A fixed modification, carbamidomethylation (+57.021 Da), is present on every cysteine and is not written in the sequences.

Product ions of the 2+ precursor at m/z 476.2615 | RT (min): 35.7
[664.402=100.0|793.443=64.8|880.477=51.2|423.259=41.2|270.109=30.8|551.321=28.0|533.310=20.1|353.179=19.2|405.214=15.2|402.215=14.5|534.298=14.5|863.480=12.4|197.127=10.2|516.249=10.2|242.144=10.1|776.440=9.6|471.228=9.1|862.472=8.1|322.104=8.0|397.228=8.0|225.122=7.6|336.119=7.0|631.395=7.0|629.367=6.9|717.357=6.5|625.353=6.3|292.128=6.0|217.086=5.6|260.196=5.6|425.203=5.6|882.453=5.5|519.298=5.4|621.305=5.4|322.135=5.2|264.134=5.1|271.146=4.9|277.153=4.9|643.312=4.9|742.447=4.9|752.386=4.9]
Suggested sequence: ASELQYLK (near certain)
Calculated mass: 950.5073 Da
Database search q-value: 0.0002
Organism: Flavobacterium johnsoniae
Precursor neutral mass: 950.508 Da
Residues whose order the peaks leave open: L7-K8
Peaks accounted for:
y_5: 664.40
y_6: 793.44
y_7: 880.48
y_3: 423.26
b_3-H2O: 270.11
y_4: 551.32
y_4-H2O: 533.31
int LQY: 405.21
y_4-NH3: 534.30
y_7-H2O: 862.47
y_6++: 397.23
int QY: 292.13
y_2: 260.20
int QY-CO: 264.13
int YL: 277.15

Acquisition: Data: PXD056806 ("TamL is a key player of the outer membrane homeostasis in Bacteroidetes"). The sample derives from Flavobacterium johnsoniae. Sample conditions: medium: CYE medium. Digestion was done with trypsin. Data acquired on timsTOF Pro.